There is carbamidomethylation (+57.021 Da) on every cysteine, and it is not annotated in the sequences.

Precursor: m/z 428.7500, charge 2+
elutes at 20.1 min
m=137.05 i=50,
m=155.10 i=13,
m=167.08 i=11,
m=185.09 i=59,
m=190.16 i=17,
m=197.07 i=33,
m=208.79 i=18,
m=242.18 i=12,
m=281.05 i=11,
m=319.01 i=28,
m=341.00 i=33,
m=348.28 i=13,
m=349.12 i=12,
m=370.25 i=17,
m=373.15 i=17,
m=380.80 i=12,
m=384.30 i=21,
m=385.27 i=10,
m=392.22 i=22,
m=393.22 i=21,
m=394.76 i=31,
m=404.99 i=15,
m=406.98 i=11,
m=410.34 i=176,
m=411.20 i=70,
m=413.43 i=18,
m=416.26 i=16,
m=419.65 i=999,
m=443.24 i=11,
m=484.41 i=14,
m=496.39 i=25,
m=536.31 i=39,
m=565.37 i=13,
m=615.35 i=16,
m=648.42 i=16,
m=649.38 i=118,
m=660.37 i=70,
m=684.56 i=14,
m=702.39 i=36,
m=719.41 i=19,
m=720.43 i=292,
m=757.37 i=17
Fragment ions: 536.31 = y4+, 649.38 = y5+, 720.43 = y6+, 137.05 = y1-H2O+, 419.65 = prec-H2O++
Best hit: K(+8.01)ALYMSK(+8.01)
Probability: 99%
Calculated monoisotopic mass: 855.4859 Da; Matched intensity: 61%; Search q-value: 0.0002; From protein: 6-phosphogluconate dehydrogenase, decarboxylating (gnd, Q931R3); Location: 322-328; Stretches of unproven order: Y4-K7

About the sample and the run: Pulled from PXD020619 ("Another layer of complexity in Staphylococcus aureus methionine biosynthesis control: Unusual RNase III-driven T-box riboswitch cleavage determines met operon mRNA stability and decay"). Biological source: Staphylococcus aureus subsp. aureus str. Newman. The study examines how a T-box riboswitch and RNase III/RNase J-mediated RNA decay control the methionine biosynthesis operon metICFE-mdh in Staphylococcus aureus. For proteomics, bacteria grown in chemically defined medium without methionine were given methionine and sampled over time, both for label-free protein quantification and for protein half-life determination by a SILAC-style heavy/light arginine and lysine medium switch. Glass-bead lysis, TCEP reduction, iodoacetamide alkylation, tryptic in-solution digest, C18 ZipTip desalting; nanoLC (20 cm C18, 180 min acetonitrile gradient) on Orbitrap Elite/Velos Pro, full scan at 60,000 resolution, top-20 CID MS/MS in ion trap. Digestion was done with trypsin. Note that fragmentation was by CID. MS2 resolution: low (0.5 m/z tolerance).